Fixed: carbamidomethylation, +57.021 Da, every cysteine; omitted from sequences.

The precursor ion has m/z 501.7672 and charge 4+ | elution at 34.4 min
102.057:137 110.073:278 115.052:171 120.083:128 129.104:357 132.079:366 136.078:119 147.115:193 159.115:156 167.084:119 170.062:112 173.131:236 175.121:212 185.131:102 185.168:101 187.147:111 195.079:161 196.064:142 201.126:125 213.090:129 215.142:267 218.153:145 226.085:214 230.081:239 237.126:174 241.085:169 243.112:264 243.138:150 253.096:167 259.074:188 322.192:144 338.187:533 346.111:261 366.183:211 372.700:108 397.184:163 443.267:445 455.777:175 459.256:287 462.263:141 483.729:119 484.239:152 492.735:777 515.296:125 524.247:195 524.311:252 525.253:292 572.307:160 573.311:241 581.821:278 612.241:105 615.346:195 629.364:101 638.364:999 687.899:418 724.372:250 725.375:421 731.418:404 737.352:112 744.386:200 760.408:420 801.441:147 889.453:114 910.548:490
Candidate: NQGGDASVIDHPEKLPQAK
Certainty: 0.99
Modifications: none | Precursor mass error: +16.2 ppm | Matched intensity: 41% | Backbone bonds with an ion: 10 of 18 | Species: Carnobacterium maltaromaticum | Neutral mass: 2003.040 Da | Order taken from the database: N1-Q2, G3-A6, P12-L15, P16-Q17
Ions assigned:
102.057: E immonium
110.073: H immonium
129.104: y1-H2O
147.115: y1
201.126: y2-NH3
218.153: y2
226.085: b2-NH3
230.081: internal GGD
243.112: b2
366.183: internal IDH
443.267: y4
455.777: y8²⁺
524.311: y9²⁺
573.311: y10-NH3²⁺
581.821: y10²⁺
612.241: b7-H2O
629.364: y11-H2O²⁺
638.364: y11²⁺
687.899: y12²⁺
731.418: y13²⁺
910.548: y8

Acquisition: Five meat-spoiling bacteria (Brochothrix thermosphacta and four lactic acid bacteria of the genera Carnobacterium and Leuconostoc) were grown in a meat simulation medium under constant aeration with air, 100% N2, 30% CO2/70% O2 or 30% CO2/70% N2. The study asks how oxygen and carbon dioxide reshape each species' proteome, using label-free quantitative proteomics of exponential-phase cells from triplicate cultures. The sample: material: bacterial cells; medium: meat simulation medium; time: exponential growth phase. Protein cleavage by trypsin. How were the spectra acquired? On Q Exactive HF-X, using HCD.